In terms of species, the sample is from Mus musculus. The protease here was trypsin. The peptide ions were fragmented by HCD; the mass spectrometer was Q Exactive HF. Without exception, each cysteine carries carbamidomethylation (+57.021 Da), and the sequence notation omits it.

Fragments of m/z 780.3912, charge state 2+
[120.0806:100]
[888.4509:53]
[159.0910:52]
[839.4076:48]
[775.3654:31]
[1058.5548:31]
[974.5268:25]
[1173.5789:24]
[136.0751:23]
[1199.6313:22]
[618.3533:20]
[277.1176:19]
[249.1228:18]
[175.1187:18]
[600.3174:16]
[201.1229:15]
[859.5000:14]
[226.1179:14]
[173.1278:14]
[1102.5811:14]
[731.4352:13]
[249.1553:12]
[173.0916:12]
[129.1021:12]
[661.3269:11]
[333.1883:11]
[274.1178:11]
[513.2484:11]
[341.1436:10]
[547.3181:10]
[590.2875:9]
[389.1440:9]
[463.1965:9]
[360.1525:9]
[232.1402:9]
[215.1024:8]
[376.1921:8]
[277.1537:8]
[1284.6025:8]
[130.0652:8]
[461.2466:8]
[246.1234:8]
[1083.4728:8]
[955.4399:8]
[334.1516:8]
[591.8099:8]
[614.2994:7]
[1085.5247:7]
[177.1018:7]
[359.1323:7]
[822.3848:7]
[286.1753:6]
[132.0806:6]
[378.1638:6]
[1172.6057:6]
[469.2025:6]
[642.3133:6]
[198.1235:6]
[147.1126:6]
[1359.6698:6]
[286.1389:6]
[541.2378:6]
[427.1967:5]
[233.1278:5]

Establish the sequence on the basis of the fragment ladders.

Neutral precursor mass: 1558.768 Da, from m/z 780.3912 at charge 2+.

For the y series, read from the C-terminus and start from water plus a proton (19.018):
y1 175.1187: +156.1009 = R
y2 232.1402: +57.0215 = G
y3 333.1883: +101.0481 = T
y4 461.2466: +128.0583 = Q
y5 590.2875: +129.0409 = E
y6 661.3269: +71.0394 = A
y7 775.3654: +114.0385 = N
y8 888.4509: +113.0855 = L/I
y10 1058.5548: +170.1039 = a gap that could be A + V, or G + L/I
y11 1173.5789: +115.0241 = D
y12 1359.6698: +186.0909 = W
MH+ exceeds the last y ion by 200.11, corresponding to a gap that could be L/I + S, or T + V

Together the steps give [200.11]WD[170.1039]LNAEQTGR, with each open stretch written as its mass. I and L are not distinguished.

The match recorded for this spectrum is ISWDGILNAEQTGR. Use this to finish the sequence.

IS accounts for the 200.11 gap (calc. 200.116).
GI accounts for the 170.1039 gap (calc. 170.106).
Whole peptide: calculated 1558.774 Da, measured 1558.768.

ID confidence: 99%
Peak labels: 159.0910 Imm-W; 173.1278 a2; 175.1187 y1; 201.1229 b2; 232.1402 y2; 286.1389 int. DGI; 333.1883 y3; 359.1323 int. WDG; 389.1440 int. SWD; 461.2466 y4; 541.2378 b5-H2O; 590.2875 y5; 661.3269 y6; 775.3654 y7; 888.4509 y8; 1058.5548 y10; 1173.5789 y11; 1359.6698 y12
Probably mixed in: VDFPQDQLATLTGR, charge 2, m/z 780.90; its peaks: 215.1024 b2; 547.3181 y5; 618.3533 y6; 731.4352 y7; 859.5000 y8; 974.5268 y9; 1102.5811 y10; 1199.6313 y11